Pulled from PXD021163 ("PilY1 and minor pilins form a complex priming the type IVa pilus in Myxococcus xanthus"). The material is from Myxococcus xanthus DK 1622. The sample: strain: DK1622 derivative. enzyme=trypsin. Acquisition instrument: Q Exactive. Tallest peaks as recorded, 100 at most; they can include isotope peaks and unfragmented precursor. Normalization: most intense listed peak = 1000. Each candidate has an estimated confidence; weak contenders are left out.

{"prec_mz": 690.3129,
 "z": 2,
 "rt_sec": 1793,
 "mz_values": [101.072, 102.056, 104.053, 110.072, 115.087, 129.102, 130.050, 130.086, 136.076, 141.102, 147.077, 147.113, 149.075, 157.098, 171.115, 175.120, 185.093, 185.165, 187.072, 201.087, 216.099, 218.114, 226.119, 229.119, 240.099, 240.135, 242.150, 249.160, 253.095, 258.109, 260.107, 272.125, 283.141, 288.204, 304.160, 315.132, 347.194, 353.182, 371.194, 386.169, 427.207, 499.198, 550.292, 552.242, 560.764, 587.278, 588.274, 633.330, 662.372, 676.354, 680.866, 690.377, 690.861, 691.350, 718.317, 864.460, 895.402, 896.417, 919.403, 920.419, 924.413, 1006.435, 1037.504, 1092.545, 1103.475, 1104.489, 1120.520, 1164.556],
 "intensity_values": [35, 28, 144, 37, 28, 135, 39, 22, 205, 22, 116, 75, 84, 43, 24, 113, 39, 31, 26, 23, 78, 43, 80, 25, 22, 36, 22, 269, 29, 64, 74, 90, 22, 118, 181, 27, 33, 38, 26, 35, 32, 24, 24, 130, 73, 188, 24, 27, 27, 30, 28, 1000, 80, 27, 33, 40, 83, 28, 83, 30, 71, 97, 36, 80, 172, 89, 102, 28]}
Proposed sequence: YLPSNSMPADER
Chance of being right: 90%
Competing matches: -
Calculated mass: 1378.6187 Da
Error: -5.4 ppm
Matched intensity: 32%
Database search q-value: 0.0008
Protein's organism: Myxococcus xanthus
Fragment assignments: imm E 102.056; imm M 104.053; imm Y 136.076; y1 175.120; a2 249.160; y2 304.160; internal PSNS 386.169; y10 2+ 552.242; y5 587.278; y6 718.317; y8 919.403; y9 1006.435; y10 1103.475